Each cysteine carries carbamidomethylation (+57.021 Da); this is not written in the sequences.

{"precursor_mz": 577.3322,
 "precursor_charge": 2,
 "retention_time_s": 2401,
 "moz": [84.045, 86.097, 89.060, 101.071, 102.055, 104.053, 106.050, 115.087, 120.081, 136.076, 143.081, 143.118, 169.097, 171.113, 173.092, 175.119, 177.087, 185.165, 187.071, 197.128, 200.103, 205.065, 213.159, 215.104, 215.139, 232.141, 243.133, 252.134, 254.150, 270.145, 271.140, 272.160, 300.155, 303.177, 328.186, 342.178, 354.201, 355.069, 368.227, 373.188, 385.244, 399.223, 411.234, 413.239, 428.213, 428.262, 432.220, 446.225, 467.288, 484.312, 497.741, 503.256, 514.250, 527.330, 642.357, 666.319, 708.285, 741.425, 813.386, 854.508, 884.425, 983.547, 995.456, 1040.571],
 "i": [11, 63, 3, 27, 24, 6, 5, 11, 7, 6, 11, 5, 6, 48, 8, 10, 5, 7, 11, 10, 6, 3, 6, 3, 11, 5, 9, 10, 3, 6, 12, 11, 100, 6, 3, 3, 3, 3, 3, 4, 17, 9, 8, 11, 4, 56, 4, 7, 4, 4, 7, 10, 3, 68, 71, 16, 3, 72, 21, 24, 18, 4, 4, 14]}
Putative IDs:
1. LGEIVDVPVGR 0.99
Formula: C51H88N14O16
Monoisotopic mass: 1152.6503 Da
Protein: ATP synthase subunit alpha (atpA, B8H5I2)
Location: 92-102
Taxon: Caulobacter vibrioides
Precursor neutral mass: 1152.650 Da
Peak labels: imm(E-H2O) (84.05) | imm(L/I) (86.10) | imm(E) (102.06) | a2 (143.12) | b2 (171.11) | y1 (175.12) | int IV-CO (185.17) | int GE (187.07) | int VP (197.13) | int IV (213.16) | int VD (215.10) | int EI-CO (215.14) | y2 (232.14) | int EI (243.13) | int PVG (254.15) | a3 (272.16) | b3 (300.16) | int IVD (328.19) | a4 (385.24) | int GEIV (399.22) | y4-NH3 (411.23) | b4 (413.24) | y4 (428.26) | y5 (527.33) | y6 (642.36) | y7 (741.43) | y8 (854.51) | y9 (983.55) | y10 (1040.57)

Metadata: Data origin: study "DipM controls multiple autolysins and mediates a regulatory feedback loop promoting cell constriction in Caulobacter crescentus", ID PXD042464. Source organism: Caulobacter vibrioides. Enzyme used for proteolysis: trypsin. Spectra were recorded on Q Exactive Plus using HCD fragmentation.